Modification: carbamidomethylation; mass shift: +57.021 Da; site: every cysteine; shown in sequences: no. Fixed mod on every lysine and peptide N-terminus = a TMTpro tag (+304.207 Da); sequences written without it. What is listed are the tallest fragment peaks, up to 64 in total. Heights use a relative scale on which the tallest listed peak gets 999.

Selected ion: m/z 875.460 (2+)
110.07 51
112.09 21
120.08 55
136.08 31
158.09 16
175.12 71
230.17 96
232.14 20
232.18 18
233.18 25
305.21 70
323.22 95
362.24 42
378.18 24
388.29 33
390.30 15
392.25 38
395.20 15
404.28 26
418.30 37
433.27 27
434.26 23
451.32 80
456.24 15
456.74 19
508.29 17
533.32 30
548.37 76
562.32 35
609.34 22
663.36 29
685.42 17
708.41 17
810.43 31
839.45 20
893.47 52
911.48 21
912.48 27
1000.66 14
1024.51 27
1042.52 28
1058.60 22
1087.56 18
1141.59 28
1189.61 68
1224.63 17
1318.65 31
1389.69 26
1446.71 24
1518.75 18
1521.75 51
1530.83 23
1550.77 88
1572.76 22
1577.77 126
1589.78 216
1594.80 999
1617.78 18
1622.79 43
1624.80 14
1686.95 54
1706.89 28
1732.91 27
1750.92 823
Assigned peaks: 175.12 y1, 232.14 y2, 395.20 y3, 508.29 y4, 609.34 y5, 708.41 y6, 839.45 y7, 1087.56 y9, 362.24 b1, 433.27 b2, 562.32 b3, 663.36 b4, 810.43 b5, 911.48 b6, 1042.52 b7, 1141.59 b8, 158.09 y1-NH3, 378.18 y3-NH3, 893.47 b6-H2O, 1024.51 b7-H2O, 1224.63 b9-H2O, 112.09 immonium R-NH3, 120.08 immonium F, 136.08 immonium Y, 305.21 cleaved tag
Candidate peptides:
1. GAETFTMVTLYGR	firm
Modifications: only the fixed ones
Stretches of unproven order: none

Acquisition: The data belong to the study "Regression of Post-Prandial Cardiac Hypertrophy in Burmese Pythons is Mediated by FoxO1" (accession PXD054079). Species: Python bivittatus. Experimental condition: material: heart ventricle tissue; mixed: pooled feeding timepoints (TMT multiplex). Proteins were proteolysed with trypsin. Instrument for these spectra: Q Exactive HF-X. Where isotope peaks gave a fragment's charge, it was converted to its singly charged m/z.